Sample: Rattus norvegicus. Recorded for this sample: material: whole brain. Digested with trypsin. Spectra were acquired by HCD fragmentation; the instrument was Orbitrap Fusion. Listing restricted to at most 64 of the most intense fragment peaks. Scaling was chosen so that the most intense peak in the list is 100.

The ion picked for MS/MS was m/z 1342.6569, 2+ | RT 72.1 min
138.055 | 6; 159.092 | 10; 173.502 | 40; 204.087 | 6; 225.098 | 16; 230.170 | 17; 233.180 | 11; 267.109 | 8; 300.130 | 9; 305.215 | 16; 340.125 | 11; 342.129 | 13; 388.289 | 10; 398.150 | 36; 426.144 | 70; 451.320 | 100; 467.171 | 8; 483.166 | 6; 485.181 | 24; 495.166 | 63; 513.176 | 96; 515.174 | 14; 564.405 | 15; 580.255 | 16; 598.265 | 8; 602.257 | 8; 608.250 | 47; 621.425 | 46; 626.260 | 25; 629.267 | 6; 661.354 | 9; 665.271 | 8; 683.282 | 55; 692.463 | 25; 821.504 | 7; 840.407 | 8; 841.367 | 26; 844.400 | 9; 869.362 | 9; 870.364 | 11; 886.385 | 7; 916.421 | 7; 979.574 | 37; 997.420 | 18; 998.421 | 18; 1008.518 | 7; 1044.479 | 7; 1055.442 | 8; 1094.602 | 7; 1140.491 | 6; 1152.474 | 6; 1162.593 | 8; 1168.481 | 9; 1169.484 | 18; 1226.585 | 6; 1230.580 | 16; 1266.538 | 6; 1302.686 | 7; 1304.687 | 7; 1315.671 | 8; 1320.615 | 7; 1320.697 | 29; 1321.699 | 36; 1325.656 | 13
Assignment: (ac)-MDHSLGWQGNPVPEDGTEAGIK(tmtpro)
Probability: 99%
Alternative assignments: none close
Mods: acetylation on the N-terminus and a TMTpro tag on K22 | Theoretical neutral mass: 2683.2873 Da | Share of listed intensity explained: 74% | Cleavages seen: 15 of 21 | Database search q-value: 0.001 | Precursor neutral mass: 2683.299 Da | Residues the ladder does not order: M1-H3, G9-N10, P11-V12, P13-E14, G16-T17
Annotation: 451.320 y1, 564.405 y2, 621.425 y3, 692.463 y4, 821.504 y5, 979.574 y7, 1094.602 y8, 1320.697 y10, 426.144 b3, 513.176 b4, 626.260 b5, 683.282 b6, 869.362 b7, 997.420 b8, 1168.481 b10, 1302.686 y10-H2O, 495.166 b4-H2O, 608.250 b5-H2O, 665.271 b6-H2O, 398.150 a3, 485.181 a4, 598.265 a5, 841.367 a7, 1140.491 a10, 225.098 int HS, 300.130 int QGN, 340.125 int DHS, 342.129 int PED, 159.092 W immonium, 305.215 cleaved tag, 998.421 b8+i, 1321.699 y10+i